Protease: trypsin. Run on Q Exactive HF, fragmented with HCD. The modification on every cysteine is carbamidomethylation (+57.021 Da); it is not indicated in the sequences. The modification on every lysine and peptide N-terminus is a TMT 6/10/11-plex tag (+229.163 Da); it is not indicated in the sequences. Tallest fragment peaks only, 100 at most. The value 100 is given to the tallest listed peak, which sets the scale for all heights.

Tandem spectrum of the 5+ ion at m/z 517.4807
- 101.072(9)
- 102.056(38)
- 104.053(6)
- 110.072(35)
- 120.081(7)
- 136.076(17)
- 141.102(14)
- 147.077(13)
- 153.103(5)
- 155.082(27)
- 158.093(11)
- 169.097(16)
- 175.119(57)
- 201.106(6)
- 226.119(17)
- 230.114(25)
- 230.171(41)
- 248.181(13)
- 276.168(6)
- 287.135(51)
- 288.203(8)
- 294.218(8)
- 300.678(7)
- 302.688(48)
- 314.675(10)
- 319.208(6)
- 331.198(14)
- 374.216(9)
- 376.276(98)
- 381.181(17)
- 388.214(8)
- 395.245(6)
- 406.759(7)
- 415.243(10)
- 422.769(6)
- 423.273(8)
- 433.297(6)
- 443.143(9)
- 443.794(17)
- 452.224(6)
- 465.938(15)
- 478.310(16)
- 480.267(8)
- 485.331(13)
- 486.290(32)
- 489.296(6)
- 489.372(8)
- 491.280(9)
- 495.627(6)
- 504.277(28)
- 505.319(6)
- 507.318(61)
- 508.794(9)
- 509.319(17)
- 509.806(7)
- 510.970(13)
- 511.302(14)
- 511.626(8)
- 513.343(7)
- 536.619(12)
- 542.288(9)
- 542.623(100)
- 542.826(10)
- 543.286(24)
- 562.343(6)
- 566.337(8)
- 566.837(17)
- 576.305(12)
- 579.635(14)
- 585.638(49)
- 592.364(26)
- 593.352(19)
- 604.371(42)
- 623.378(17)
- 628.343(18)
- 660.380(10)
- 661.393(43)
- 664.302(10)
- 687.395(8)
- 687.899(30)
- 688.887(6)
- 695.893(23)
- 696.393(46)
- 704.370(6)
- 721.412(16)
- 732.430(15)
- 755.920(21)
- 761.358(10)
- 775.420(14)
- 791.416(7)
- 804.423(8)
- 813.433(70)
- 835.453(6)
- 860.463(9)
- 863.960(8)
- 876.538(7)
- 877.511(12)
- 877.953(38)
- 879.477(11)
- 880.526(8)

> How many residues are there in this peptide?
17 residues in total.

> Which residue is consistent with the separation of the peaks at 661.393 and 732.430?
Observed 71.037, residue mass 71.037, matched to alanine (A).

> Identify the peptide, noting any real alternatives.
KRPDEVPDDDEPAGPMK 0.99

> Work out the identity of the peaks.
376.28 -> y1+, 507.32 -> y2+, 604.37 -> y3+, 302.69 -> y3++, 661.39 -> y4+, 331.20 -> y4++, 732.43 -> y5+, 415.24 -> y6++, 294.22 -> b1++, 478.31 -> b4++, 319.21 -> b4+++, 542.83 -> b5++, 592.36 -> b6++, 395.25 -> b6+++, 465.94 -> b8+++, 755.92 -> b9++, 504.28 -> b9+++, 813.43 -> b10++, 542.62 -> b10+++, 877.95 -> b11++, 585.64 -> b11+++, 804.42 -> b10-H2O++, 141.10 -> internal-PA-CO, 155.08 -> internal-GP, 169.10 -> internal-PA, 226.12 -> internal-PAG, 443.14 -> internal-PDDD, 102.06 -> immonium E, 104.05 -> immonium M, 230.17 -> cleaved tag